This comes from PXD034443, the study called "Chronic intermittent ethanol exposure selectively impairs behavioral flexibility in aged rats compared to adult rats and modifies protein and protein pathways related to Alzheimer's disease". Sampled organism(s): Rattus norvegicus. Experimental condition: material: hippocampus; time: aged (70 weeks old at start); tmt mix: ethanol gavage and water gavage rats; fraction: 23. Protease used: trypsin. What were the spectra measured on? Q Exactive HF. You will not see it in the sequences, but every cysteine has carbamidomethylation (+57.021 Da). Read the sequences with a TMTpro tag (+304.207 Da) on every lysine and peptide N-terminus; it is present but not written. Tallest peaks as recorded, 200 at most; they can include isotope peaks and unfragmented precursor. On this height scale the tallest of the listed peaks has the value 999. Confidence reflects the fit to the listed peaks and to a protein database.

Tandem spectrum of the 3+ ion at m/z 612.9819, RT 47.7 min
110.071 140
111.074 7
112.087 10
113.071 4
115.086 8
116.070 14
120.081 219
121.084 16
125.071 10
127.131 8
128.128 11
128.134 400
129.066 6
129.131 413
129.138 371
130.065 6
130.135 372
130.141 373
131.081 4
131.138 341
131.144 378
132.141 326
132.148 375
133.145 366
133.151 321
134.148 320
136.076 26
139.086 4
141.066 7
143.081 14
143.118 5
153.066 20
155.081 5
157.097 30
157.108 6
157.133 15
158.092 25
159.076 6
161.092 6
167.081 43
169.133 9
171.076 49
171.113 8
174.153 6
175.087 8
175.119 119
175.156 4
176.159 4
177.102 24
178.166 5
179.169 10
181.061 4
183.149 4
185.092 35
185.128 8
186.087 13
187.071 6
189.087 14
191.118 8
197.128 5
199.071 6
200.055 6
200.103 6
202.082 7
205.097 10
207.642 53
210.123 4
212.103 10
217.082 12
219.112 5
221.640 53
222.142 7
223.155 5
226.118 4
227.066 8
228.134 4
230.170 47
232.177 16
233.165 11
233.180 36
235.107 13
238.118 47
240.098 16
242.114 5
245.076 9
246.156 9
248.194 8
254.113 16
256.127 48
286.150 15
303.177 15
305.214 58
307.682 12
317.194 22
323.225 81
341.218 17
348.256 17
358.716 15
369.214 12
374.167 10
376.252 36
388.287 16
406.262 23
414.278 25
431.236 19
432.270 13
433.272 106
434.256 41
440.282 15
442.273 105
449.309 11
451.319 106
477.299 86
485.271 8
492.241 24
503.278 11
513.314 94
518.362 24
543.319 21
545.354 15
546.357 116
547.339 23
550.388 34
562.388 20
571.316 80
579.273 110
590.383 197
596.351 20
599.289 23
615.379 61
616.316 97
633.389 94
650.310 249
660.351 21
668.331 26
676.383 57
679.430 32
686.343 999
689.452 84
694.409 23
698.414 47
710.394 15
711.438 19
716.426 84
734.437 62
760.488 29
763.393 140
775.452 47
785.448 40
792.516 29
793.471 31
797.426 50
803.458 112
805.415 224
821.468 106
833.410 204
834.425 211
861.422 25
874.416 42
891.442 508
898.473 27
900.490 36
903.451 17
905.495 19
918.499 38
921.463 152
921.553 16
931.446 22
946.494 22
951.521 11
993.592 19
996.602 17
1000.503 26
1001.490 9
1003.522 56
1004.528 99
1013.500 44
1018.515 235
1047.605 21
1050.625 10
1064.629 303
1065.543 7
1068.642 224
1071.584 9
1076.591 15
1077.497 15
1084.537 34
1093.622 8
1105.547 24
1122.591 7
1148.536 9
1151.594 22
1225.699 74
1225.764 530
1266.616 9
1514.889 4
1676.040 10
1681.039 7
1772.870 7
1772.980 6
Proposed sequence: HEDFIGFANAQQR (almost certain)
Mods: only the fixed ones; Chemical formula: C75[13C]7H122N22[15N]2O24; Precursor mass error: -0.0 ppm; Cleavages seen: 11 of 12; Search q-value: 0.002
Fragment assignments:
110.071: imm H
111.074: imm H isotope
112.087: imm R-NH3
120.081: imm F
121.084: imm F isotope
127.131: reporter ion
128.128: reporter ion
128.134: reporter ion
129.131: reporter ion
129.138: reporter ion
130.135: reporter ion
130.141: reporter ion
131.138: reporter ion
131.144: reporter ion
132.141: reporter ion
132.148: reporter ion
133.145: reporter ion
133.151: reporter ion
134.148: reporter ion
157.108: y1-H2O
158.092: y1-NH3
175.119: y1
221.640: b1++
222.142: b1++ isotope
286.150: y2-NH3
303.177: y2
305.214: tag ion
414.278: a1
431.236: y3
442.273: b1
543.319: a2
571.316: b2
599.289: y5-NH3
616.316: y5
668.331: b9++
686.343: b3
805.415: a4
833.410: b4
834.425: y7
874.416: y8-NH3
891.442: y8
918.499: a5
946.494: b5
1003.522: b6
1004.528: y9
1151.594: y10
1266.616: y11